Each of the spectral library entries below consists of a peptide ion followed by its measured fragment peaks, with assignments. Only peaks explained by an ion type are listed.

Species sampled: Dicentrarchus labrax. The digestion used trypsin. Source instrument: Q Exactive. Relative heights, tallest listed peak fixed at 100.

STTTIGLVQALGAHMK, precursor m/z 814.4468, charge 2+
(1124.624, 100) [y(11)],
(373.172, 62) [b(4)-H2O],
(954.519, 48) [y(9)],
(543.272, 35) [y(5)],
(415.212, 31) [y(3)],
(855.450, 29) [y(8)],
(727.391, 26) [y(7)],
(838.425, 26) [y(8)-NH3],
(656.356, 24) [y(6)],
(189.087, 22) [b(2)],
(486.254, 19) [y(4)],
(185.092, 18) [internal TT-H2O],
(1067.604, 18) [y(10)],
(272.124, 17) [b(3)-H2O],
(1237.708, 16) [y(12)],
(391.182, 11) [b(4)],
(171.076, 10) [b(2)-H2O],
(278.153, 8) [y(2)],
(161.092, 8) [a(2)],
(187.144, 8) [internal TI-CO],
(269.106, 7) [internal HM],
(1338.761, 6) [y(13)],
(147.113, 6) [y(1)],
(266.125, 6) [internal GAH],
(203.103, 5) [internal TT],
(284.197, 5) [internal IGL],
(129.102, 5) [y(1)-H2O],
(215.139, 5) [internal TI],
(272.160, 5) [internal TIG],
(213.160, 4) [internal LV]
Reliability: high